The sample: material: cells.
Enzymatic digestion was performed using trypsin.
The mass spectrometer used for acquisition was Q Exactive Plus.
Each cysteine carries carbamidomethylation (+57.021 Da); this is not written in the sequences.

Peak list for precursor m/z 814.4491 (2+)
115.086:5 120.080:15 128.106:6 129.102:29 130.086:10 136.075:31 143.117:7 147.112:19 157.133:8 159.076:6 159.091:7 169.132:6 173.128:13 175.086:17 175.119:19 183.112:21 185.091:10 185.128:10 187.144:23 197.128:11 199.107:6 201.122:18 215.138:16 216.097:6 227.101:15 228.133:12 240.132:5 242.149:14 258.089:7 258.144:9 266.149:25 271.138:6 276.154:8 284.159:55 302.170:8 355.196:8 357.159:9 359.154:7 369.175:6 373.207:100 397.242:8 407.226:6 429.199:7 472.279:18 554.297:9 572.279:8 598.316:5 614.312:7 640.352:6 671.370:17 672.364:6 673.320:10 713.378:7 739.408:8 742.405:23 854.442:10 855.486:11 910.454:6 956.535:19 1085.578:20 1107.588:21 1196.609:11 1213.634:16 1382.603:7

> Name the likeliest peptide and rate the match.
VTTLQETLAAQVPEK (confident)

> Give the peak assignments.
373.207 (y3) | 284.159 (b3-H2O) | 129.102 (y1-H2O) | 742.405 (y7) | 187.144 (internal TL-CO) | 183.112 (b2-H2O) | 1085.578 (y10) | 147.112 (y1) | 956.535 (y9) | 472.279 (y4) | 201.122 (b2) | 671.370 (y6) | 1213.634 (y11) | 215.138 (internal TL) | 227.101 (internal PE) | 242.149 (internal LQ) | 173.128 (a2) | 228.133 (internal QV) | 855.486 (y8) | 197.128 (internal VP) | 1196.609 (y11-NH3) | 130.086 (y1-NH3) | 185.128 (internal LA) | 258.144 (y2-H2O) | 276.154 (y2) | 157.133 (internal LA-CO) | 397.242 (b4-H2O) | 355.196 (y3-H2O) | 302.170 (b3) | 359.154 (internal QET) | 271.138 (internal AAQ) | 169.132 (internal VP-CO) | 199.107 (internal PE-CO) | 598.316 (y11-H2O^2+)

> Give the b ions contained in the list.
b2 and b3.

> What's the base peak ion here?
You are looking at y3 at m/z 373.207, which corresponds to the last 3 residues (PEK), charge 1+.

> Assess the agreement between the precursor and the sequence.
By calculation the m/z is 814.4487, which means an error of +0.5 ppm.

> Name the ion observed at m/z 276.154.
The ion observed at m/z 276.154 is y2. It represents the last 2 residues (EK), charge 1+.